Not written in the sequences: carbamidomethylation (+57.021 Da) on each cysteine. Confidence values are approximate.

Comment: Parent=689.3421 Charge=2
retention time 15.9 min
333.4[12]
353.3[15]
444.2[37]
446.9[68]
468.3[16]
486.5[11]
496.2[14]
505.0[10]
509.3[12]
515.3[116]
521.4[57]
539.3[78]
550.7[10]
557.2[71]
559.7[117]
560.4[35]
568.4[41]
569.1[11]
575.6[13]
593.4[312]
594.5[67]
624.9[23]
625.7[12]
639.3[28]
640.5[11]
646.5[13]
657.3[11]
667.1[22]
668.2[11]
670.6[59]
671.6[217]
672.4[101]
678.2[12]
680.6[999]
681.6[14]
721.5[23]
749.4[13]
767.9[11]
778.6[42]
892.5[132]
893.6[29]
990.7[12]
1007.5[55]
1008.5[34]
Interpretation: ELQDNGKPYSAR
Estimated confidence: 99%
Competing matches: none in contention
Modifications: none
Molecular formula: C58H92N18O21
Mass error: +0.9 ppm
Bonds covered: 7 of 11
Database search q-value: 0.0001
Observed mass: 1376.670 Da
Stretches of unproven order: P8-R12
Matched peaks:
- y8²⁺, 446.9
- y10-H2O²⁺, 559.7
- y10²⁺, 568.4
- y5, 593.4
- y5 iso1, 594.5
- y11²⁺, 624.9
- b6-H2O, 639.3
- b6-H2O iso1, 640.5
- parent-H2O²⁺, 680.6
- y6, 721.5
- y7, 778.6
- y8, 892.5
- y8 iso1, 893.6
- y9, 1007.5
- y9 iso1, 1008.5

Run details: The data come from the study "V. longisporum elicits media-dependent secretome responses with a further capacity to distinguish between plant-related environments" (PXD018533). Organism: Verticillium longisporum. The sample: strain: Vl43; material: culture supernatant (exoproteome); medium: simulated xylem medium; time: 4 days in test medium after 4 days pre-culture. Protease: trypsin. Setup: LTQ Orbitrap Velos, CID. The fragment scans are low resolution (about ±0.5 m/z).